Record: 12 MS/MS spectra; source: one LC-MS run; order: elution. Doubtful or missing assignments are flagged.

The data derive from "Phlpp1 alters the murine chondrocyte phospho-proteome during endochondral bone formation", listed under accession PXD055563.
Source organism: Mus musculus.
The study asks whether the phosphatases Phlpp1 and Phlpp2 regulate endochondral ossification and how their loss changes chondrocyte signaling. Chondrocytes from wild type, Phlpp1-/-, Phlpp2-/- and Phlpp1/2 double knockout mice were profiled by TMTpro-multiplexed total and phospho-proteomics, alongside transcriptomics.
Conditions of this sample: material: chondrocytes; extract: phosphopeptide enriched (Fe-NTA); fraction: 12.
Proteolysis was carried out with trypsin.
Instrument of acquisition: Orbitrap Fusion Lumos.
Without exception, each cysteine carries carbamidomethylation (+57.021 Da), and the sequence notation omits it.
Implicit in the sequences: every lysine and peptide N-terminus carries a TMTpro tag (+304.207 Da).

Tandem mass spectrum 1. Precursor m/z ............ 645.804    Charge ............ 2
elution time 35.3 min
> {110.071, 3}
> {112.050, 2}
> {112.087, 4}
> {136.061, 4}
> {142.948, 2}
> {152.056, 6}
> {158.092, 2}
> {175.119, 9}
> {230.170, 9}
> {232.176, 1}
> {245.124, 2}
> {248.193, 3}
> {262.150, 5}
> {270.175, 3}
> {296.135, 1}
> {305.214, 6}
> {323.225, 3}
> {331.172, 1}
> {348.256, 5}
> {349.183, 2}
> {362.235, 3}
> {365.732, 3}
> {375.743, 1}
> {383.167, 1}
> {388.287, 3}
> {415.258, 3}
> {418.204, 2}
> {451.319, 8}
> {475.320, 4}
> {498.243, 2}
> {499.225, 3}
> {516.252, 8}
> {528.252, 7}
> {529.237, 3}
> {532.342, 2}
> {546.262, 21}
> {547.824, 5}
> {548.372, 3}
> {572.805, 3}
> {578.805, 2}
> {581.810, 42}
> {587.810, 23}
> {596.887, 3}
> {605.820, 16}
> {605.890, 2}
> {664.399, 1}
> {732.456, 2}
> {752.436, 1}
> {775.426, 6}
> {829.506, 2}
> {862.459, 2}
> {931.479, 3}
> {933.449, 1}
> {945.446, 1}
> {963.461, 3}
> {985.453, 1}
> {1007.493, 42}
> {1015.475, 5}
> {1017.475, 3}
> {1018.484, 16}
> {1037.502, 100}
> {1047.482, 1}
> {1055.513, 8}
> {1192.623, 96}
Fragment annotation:
112.087,imm. R-NH3
158.092,y1-NH3
175.119,y1
245.124,y2-NH3
262.150,y2
305.214,intact tag
331.172,y3-H3PO4
362.235,b1
418.204,y4-H3PO4
475.320,b2
532.342,b3
546.262,y5-H3PO4
775.426,b5
862.459,b6
931.479,b7-H3PO4
Candidates, best first:
- GLGDQSS[Phospho]SR, fair
- GLGDQS[Phospho]SSR, speculative
The doubt is over which residue is modified.
Protein's organism: Mus musculus

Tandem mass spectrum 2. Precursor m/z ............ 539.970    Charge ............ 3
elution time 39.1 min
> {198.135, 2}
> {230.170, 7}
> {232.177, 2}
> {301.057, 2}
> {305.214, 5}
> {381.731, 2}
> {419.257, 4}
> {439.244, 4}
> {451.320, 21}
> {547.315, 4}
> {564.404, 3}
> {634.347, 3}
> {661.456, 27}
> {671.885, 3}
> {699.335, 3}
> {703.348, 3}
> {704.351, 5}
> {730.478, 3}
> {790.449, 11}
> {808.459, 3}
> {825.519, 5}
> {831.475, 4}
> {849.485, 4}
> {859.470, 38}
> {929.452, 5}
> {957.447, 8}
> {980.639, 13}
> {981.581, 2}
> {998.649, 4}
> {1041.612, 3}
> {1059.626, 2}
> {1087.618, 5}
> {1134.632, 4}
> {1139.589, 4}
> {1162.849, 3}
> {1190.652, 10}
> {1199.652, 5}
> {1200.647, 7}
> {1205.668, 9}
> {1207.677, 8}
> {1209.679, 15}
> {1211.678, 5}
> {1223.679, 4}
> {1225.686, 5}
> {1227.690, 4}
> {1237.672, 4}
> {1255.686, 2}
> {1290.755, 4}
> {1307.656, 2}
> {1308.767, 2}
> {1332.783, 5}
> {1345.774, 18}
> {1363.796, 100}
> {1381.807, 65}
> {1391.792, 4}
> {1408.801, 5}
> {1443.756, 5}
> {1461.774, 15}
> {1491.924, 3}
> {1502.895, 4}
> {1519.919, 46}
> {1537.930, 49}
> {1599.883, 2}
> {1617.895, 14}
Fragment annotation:
305.214,intact tag
419.257,b1
451.320,y1
547.315,b2
564.404,y2
634.347,b3
661.456,y3
730.478,y4-H3PO4
790.449,b4
859.470,b5-H3PO4
929.452,a5
957.447,b5
1199.652,y7
1200.647,y7 isotope
1617.895,parent
Candidates, best first:
- NQSRS[Phospho]PIK, firm
Molecular formula: C54[13C]14H119N16[15N]4O22P | Matched intensity: 25% | Protein's organism: Mus musculus | Order not fixed by the main ion series: none

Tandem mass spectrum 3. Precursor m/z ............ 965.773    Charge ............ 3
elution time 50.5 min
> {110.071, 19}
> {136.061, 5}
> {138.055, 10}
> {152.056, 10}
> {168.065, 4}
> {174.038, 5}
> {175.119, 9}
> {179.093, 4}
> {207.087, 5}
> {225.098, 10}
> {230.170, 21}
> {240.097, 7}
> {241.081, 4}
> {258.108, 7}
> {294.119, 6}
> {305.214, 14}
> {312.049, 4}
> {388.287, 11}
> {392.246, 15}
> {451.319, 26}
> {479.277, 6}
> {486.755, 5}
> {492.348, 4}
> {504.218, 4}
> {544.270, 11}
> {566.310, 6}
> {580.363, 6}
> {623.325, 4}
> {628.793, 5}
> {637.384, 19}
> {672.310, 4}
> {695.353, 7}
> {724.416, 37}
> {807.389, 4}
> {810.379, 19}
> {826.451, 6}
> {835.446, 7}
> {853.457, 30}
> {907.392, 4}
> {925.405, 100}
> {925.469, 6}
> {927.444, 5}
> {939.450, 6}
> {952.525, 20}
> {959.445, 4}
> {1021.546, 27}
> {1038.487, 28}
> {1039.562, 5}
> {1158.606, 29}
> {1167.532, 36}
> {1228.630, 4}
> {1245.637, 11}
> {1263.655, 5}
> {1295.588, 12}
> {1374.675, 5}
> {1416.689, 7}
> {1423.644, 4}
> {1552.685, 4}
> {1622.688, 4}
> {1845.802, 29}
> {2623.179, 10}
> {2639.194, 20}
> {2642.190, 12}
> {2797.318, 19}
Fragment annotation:
110.071,imm. H
207.087,internal-SH-H2O
225.098,internal-SH
240.097,internal-EQ-H2O
258.108,internal-EQ
305.214,intact tag
392.246,b1
451.319,y1
479.277,b2
566.310,b3
580.363,y2
623.325,y9-H3PO4++
628.793,y8++
637.384,y3
672.310,y9++
695.353,b4
724.416,y4
810.379,b5
835.446,y5-H2O
853.457,y5
907.392,b6-H2O
925.405,b6
952.525,y6
1021.546,y7-H3PO4
1038.487,b7
1158.606,y8-H3PO4
1167.532,b8
1245.637,y9-H3PO4
1295.588,b9
1374.675,y10-H3PO4
1423.644,b10
1552.685,b11
1622.688,b12-NH3
1845.802,b14-H3PO4
Candidates, best first:
- SSSEDDIEQQESHS[Phospho]VESGEK, good
- SSSEDDIEQQES[Phospho]HSVESGEK, speculative
The doubt is over which residue is modified.
Molecular formula: C102[13C]14H186N27[15N]4O52P | Matched intensity: 71% | Protein's organism: Mus musculus | Order not fixed by the main ion series: H13-S14

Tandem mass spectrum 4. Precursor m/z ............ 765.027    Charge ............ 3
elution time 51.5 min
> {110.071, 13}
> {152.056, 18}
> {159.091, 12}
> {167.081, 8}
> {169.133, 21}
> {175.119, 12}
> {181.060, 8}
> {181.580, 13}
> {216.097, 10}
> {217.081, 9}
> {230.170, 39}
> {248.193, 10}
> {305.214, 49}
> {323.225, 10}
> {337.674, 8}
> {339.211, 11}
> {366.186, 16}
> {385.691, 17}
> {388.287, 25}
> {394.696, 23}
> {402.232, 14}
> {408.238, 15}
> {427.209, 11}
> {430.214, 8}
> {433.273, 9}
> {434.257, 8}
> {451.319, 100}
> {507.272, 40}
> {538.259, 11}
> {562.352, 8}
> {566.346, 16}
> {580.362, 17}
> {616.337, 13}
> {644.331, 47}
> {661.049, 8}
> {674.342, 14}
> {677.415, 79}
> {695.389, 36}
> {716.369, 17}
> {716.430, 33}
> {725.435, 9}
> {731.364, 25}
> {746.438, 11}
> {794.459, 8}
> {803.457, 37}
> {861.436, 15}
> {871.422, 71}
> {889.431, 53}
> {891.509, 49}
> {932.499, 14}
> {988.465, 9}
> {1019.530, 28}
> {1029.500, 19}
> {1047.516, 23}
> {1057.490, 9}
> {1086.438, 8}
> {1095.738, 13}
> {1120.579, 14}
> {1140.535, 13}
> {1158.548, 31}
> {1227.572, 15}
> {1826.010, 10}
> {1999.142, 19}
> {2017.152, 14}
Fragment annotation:
110.071,imm. H
159.091,imm. W
217.081,internal-SE
305.214,intact tag
339.211,y3++
366.186,b4++
385.691,b5-H2O++
394.696,b5++
402.232,y5-H3PO4++
451.319,y1
507.272,b2
538.259,b7++
562.352,y2-H2O
580.362,y2
616.337,a3
644.331,b3
677.415,y3
731.364,b4
746.438,y4-H3PO4
803.457,y5-H3PO4
861.436,a6
871.422,b6-H2O
889.431,b6
932.499,y6-H3PO4
1019.530,y7-H3PO4
1120.579,y8-H3PO4
1158.548,b8-H2O
Candidates, best first:
- SDHSGTWTSEGS[Phospho]PEK, firm
Molecular formula: C82[13C]14H148N21[15N]4O37P | Matched intensity: 57% | Protein's organism: Mus musculus | Order not fixed by the main ion series: S1-D2, T8-S12

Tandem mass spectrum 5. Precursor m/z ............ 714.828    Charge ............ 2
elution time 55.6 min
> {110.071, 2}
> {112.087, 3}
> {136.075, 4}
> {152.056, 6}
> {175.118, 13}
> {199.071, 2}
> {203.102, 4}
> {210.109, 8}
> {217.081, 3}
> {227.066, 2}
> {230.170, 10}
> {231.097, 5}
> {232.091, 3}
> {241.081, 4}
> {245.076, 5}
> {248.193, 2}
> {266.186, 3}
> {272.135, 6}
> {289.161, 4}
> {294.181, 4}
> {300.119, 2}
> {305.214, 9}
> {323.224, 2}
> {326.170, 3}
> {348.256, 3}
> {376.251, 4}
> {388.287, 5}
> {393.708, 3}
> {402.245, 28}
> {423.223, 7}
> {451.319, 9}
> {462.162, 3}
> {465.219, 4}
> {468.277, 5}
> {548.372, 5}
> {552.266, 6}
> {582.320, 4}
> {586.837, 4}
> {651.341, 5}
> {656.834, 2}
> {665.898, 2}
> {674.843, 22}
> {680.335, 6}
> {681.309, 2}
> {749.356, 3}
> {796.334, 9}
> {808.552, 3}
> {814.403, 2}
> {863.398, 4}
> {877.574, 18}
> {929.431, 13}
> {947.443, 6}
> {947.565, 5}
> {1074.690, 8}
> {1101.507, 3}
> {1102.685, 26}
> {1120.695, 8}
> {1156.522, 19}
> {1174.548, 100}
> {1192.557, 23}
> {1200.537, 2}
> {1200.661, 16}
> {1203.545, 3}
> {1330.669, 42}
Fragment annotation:
112.087,imm. R-NH3
136.075,imm. Y
175.118,y1
272.135,y2-NH3
289.161,y2
305.214,intact tag
402.245,y3
468.277,b1
582.320,b2
651.341,b3-H3PO4
680.335,y5
749.356,y6-H3PO4
814.403,b4-H3PO4
863.398,y7-H3PO4
929.431,b5-H3PO4
Candidates, best first:
- YNS[Phospho]YDINR, firm
Molecular formula: C53[13C]7H91N14[15N]2O22P | Matched intensity: 20% | Protein's organism: Mus musculus | Order not fixed by the main ion series: Y4-D5

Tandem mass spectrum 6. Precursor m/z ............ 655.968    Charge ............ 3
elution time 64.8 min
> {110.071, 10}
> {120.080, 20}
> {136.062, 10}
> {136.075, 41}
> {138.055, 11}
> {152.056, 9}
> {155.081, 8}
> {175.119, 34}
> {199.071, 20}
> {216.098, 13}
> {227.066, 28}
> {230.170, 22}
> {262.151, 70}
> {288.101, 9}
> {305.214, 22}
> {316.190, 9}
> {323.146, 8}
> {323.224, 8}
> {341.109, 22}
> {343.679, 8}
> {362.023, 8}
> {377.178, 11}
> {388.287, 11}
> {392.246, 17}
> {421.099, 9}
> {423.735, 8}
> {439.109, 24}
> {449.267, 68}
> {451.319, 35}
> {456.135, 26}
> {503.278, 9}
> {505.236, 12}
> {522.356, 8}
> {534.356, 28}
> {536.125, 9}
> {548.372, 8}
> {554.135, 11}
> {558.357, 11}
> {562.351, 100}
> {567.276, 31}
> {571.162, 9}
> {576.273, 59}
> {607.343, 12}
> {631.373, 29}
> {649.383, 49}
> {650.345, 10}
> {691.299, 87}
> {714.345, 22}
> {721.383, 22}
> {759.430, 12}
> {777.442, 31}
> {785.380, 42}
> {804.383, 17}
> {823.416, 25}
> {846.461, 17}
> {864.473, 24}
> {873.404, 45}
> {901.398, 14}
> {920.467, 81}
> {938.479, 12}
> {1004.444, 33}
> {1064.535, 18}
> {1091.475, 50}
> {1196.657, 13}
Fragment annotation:
175.119,y1
216.098,internal-SQ
262.151,y2
305.214,intact tag
377.178,y3
392.246,b1
449.267,b2
505.236,y4
534.356,a3
562.351,b3
576.273,y5
631.373,b4-H2O
649.383,b4
691.299,y6
759.430,b5-H2O
777.442,b5
804.383,y7
846.461,b6-H2O
864.473,b6
873.404,y8-H3PO4
1004.444,y9-H3PO4
1064.535,b8-H3PO4
1091.475,y10-H3PO4
Candidates, best first:
- SGLSQSMS[Phospho]IDAQDSR, firm
Molecular formula: C69[13C]7H130N21[15N]2O33PS | Matched intensity: 54% | Protein's organism: Mus musculus | Order not fixed by the main ion series: M7-S8

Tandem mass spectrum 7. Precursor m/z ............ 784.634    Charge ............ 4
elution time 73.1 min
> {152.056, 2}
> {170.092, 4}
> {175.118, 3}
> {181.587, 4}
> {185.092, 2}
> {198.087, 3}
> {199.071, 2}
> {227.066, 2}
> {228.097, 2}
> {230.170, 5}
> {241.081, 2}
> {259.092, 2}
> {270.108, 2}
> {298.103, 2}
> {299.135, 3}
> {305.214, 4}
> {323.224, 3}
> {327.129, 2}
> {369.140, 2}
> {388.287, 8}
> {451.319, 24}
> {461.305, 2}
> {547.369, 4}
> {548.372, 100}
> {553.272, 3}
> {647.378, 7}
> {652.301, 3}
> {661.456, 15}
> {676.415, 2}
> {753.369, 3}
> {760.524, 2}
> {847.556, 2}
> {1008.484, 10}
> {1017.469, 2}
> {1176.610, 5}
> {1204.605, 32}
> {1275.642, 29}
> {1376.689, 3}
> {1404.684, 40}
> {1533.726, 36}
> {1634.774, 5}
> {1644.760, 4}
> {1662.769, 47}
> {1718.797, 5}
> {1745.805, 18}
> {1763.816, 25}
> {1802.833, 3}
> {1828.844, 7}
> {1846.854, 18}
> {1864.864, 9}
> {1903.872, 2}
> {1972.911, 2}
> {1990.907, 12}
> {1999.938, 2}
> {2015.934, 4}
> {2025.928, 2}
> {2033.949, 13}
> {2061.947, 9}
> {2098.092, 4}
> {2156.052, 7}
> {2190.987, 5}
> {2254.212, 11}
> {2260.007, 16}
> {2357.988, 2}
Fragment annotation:
185.092,internal-SP
241.081,internal-EE-H2O
259.092,internal-EE
305.214,intact tag
451.319,y1
548.372,y2
553.272,b7++
647.378,b3
661.456,y3
760.524,y4
847.556,y5
1008.484,b6
1176.610,a8
1204.605,b8
1275.642,b9
1376.689,a10
1404.684,b10
1533.726,b11
1634.774,a12
1644.760,b12-H2O
1662.769,b12
1745.805,b13-H2O
1763.816,b13
1846.854,b14-H2O
1864.864,b14
1903.872,b15-H2O
1990.907,b16-H3PO4
2061.947,b17-H3PO4
2190.987,b18-H3PO4
2357.988,b19-H2O
Candidates, best first:
- RADNCSPVAEEETTGS[Phospho]AESVLPK, fair
- RADNCSPVAEEETT[Phospho]GSAESVLPK, speculative
The doubt is over which residue is modified.
Protein's organism: Mus musculus

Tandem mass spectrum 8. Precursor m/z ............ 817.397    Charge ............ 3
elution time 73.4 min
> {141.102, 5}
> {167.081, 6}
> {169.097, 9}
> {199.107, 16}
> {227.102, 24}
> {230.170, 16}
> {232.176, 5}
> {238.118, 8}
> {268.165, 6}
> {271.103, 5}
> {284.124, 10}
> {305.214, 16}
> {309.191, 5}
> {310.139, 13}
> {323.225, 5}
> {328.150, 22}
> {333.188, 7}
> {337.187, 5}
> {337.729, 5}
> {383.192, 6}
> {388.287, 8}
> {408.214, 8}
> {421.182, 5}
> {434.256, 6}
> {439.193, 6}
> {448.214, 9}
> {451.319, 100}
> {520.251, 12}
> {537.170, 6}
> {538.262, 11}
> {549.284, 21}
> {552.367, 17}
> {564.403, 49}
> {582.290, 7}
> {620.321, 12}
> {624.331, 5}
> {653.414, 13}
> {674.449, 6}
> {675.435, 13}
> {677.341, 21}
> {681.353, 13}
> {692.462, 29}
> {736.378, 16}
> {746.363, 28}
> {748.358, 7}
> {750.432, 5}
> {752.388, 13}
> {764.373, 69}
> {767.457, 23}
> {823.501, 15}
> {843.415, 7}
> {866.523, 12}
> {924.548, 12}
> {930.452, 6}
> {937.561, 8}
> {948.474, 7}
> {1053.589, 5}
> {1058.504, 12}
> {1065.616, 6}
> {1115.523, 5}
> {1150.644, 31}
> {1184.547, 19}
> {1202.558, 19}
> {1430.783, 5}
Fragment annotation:
199.107,internal-PE-CO
227.102,internal-PE
305.214,intact tag
310.139,internal-PET-H2O
328.150,internal-PET
434.256,b1
451.319,y1
537.170,internal-PSQGS[Phospho]
549.284,b2
564.403,y2
620.321,b3
674.449,y3-H2O
675.435,y3-NH3
677.341,b4
692.462,y3
736.378,a5
746.363,b5-H2O
764.373,b5
823.501,y4
843.415,b6-H2O
924.548,y5
930.452,b7-H2O
1053.589,y6
1058.504,b8-H2O
1115.523,b9-H2O
1150.644,y7
1202.558,b10-H3PO4
Candidates, best first:
- EDAGSPSQGS[Phospho]PETMQLK, good
- EDAGSPS[Phospho]QGSPETMQLK, speculative
The doubt is over which residue is modified.
Molecular formula: C87[13C]14H167N22[15N]4O39PS | Matched intensity: 64% | Protein's organism: Mus musculus | Order not fixed by the main ion series: P6-S10

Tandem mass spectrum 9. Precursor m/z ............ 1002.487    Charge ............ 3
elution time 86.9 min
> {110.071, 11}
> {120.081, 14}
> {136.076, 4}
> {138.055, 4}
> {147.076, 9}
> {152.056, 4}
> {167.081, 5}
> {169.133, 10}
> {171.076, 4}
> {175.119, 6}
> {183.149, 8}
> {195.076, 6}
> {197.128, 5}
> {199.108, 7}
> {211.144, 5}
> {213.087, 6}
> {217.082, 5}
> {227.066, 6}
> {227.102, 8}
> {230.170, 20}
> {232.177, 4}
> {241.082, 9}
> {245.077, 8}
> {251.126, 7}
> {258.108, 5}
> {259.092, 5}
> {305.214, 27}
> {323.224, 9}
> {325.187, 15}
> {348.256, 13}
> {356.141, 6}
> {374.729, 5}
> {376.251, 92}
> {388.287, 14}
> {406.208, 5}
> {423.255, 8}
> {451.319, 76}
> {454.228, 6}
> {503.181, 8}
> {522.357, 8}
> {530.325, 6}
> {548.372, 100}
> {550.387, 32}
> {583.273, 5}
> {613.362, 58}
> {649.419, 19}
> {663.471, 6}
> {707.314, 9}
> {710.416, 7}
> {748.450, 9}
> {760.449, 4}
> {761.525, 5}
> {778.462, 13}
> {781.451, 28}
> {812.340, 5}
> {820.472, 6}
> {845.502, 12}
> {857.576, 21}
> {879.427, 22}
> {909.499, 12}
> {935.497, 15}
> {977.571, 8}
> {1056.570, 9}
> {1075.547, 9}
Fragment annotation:
120.081,imm. F
169.133,internal-PV-CO
197.128,internal-PV
199.108,internal-TP
241.082,internal-EE-H2O
258.108,internal-QE
259.092,internal-EE
305.214,intact tag
325.187,internal-PVQ
348.256,a1
376.251,b1
451.319,y1
454.228,internal-PVQE
530.325,b3
548.372,y2
583.273,internal-PVQEE
613.362,b4-H3PO4
649.419,y3
710.416,b5-H3PO4
760.449,y4-H2O
778.462,y4
781.451,b6-H3PO4
879.427,b6
909.499,y5
977.571,b8-H3PO4
1056.570,y6
1075.547,b8
Candidates, best first:
- APGT[Phospho]PAPVQEENDSTAFMETPK, firm
Molecular formula: C115[13C]14H204N27[15N]4O46PS | Matched intensity: 65% | Protein's organism: Mus musculus | Order not fixed by the main ion series: P2-G3, T4-A6, P7-V8, Q9-A16

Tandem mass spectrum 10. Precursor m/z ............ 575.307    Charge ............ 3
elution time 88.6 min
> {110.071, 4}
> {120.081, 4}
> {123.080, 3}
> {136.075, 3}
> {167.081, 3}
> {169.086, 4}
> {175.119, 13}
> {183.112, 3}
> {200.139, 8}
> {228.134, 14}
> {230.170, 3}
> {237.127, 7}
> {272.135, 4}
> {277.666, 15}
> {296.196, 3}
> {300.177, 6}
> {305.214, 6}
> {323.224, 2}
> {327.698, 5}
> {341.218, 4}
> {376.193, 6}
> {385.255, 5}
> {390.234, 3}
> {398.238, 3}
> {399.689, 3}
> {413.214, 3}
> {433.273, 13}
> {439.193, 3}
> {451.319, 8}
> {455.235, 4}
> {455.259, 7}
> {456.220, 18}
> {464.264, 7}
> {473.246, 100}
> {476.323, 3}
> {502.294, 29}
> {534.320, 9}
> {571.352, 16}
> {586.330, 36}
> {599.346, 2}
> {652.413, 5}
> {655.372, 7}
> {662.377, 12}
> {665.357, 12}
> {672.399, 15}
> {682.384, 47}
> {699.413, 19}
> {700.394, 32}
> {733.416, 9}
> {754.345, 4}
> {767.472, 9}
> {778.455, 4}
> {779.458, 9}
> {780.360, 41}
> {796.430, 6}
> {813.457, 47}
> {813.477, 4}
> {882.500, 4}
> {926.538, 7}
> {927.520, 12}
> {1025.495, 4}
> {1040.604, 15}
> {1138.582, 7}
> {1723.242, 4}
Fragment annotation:
175.119,y1
200.139,internal-LN-CO
228.134,internal-LN
237.127,y4++
272.135,y2-NH3
305.214,intact tag
341.218,internal-LNL
376.193,y3
433.273,b1
455.235,y4-H2O
455.259,y8-NH3++
456.220,y4-NH3
473.246,y4
502.294,b2-H3PO4
586.330,y5
599.346,b3-H3PO4
682.384,y6-NH3
699.413,y6
700.394,b4-H3PO4
780.360,b4-H2O
796.430,y7-NH3
813.457,y7
813.477,b5-H3PO4
926.538,y8
927.520,b6-H3PO4
1025.495,b6
1040.604,b7-H3PO4
1138.582,b7
Candidates, best first:
- QS[Phospho]PTLNLLPSNR, firm
Molecular formula: C65[13C]7H124N19[15N]2O25P | Matched intensity: 71% | Protein's organism: Mus musculus | Order not fixed by the main ion series: S2-T4, S10-N11

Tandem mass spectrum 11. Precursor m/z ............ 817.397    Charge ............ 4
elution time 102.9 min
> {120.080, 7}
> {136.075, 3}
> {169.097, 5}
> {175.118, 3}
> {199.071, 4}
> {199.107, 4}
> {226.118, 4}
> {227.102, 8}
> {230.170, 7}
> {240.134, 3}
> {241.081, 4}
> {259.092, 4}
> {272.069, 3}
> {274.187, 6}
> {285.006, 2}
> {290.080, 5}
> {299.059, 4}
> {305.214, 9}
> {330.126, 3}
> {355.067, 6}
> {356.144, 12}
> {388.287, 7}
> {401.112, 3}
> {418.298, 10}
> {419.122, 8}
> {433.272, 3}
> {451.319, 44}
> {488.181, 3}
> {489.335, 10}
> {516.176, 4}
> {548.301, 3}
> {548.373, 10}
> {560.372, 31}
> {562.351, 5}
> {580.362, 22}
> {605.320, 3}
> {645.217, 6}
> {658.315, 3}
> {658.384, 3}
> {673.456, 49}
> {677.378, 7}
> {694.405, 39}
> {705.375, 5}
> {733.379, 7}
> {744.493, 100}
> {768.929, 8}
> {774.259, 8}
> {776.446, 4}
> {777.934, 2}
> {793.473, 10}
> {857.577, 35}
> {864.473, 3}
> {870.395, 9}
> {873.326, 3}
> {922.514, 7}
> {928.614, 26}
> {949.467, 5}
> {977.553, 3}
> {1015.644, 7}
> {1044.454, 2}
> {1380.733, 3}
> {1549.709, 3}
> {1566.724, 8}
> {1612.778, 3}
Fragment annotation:
199.107,internal-PE-CO
227.102,internal-PE
241.081,internal-EE-H2O
259.092,internal-EE
272.069,internal-EC-H2O
290.080,internal-EC
305.214,intact tag
356.144,internal-PEE
401.112,internal-EEC-H2O
418.298,b1
419.122,internal-EEC
451.319,y1
489.335,b2
516.176,internal-PEEC
560.372,b3
562.351,y2-H2O
580.362,y2
645.217,internal-PEECE
673.456,b4
677.378,y3-NH3
694.405,y3
744.493,b5
774.259,internal-PEECEE
776.446,y4-NH3
793.473,y4
857.577,b6
922.514,y5
928.614,b7
1015.644,b8
1549.709,y10-NH3
1566.724,y10
Candidates, best first:
- LAALALASSENSST[Phospho]PEECEEVNEK, speculative
- LAALALASS[Phospho]ENSSTPEECEEVNEK, speculative
- LAALALASSENS[Phospho]STPEECEEVNEK, speculative
- LAALALASSENSS[Phospho]TPEECEEVNEK, speculative
The doubt is over which residue is modified.
Protein's organism: Mus musculus

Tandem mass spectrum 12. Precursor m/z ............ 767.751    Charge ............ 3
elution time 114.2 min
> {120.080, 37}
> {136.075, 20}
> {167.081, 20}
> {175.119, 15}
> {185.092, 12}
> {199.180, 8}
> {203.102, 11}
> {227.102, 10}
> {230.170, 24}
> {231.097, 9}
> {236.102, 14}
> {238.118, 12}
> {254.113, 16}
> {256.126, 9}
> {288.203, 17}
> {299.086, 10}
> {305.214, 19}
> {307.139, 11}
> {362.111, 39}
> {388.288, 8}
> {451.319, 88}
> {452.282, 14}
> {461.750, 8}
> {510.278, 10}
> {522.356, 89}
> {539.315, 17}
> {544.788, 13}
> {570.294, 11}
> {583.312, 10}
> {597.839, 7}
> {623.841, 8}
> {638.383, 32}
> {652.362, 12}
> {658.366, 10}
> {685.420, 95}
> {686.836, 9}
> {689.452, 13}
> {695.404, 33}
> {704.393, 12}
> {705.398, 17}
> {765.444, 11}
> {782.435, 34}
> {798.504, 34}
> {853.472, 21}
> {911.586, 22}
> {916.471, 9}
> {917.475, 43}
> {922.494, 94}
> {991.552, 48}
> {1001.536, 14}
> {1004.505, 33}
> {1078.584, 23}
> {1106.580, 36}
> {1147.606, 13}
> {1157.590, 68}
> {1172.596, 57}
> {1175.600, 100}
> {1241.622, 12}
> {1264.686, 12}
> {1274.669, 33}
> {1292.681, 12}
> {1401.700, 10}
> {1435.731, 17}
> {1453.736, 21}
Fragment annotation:
120.080,imm. F
136.075,imm. Y
167.081,internal-PS-H2O
185.092,internal-PS
305.214,intact tag
451.319,y1
452.282,b1
522.356,y2
539.315,b2
638.383,b3
685.420,y3
695.404,b4
782.435,b5
798.504,y4
853.472,b6
911.586,y5
916.471,y15-H2O++
922.494,b7-H3PO4
1106.580,b9-H3PO4
1292.681,b11-H3PO4
Candidates, best first:
- FSVGSAS[Phospho]PSSVLLYAK, firm
Molecular formula: C90[13C]14H168N19[15N]4O32P | Matched intensity: 46% | Protein's organism: Mus musculus | Order not fixed by the main ion series: S7-V11